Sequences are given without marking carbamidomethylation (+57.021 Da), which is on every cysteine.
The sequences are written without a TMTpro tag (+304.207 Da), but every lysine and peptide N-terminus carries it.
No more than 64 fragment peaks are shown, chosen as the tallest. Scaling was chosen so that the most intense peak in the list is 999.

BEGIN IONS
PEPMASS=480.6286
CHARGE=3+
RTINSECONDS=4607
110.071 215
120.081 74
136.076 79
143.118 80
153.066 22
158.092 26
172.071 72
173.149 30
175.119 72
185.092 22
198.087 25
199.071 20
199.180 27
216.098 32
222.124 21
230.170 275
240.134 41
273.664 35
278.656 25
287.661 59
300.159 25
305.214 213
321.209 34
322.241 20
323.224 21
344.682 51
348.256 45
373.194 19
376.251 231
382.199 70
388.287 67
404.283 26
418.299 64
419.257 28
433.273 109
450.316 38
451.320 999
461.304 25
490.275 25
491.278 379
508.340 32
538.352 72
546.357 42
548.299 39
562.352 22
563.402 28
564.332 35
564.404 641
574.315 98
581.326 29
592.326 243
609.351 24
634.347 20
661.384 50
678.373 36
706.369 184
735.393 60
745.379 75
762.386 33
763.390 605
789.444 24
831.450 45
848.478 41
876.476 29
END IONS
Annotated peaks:
y1+ +K 451.320
y2+ +I 564.404
b1+ +A 376.251
b2+ +D 491.278
b3+ +T 592.326
b4+ +N 706.369
b5+ +G 763.390
b6+ +I 876.476
b3-H2O+ 574.315
b5-H2O+ 745.379
a1+ 348.256
a3+ 564.332
a4+ 678.373
a5+ 735.393
a6+ 848.478
internal NG 172.071
internal TN-H2O 198.087
internal TN 216.098
tag ion 305.214
Rank 1: ADTNGIIK
Chance of being right: 99%
Modifications: only the fixed ones; Monoisotopic mass: 1438.8641 Da; Intensity explained: 65%; Bond coverage: 7 of 7; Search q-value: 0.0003; From protein: ATP-dependent RNA helicase DDX19A (DDX19A, Q9NUU7); Location: 32-39

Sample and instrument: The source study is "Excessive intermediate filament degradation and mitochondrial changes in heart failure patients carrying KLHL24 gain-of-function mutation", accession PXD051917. The specimen is from Homo sapiens. The peptides result from digestion with trypsin. The instrument was Orbitrap Exploris 480, and the fragmentation method was HCD.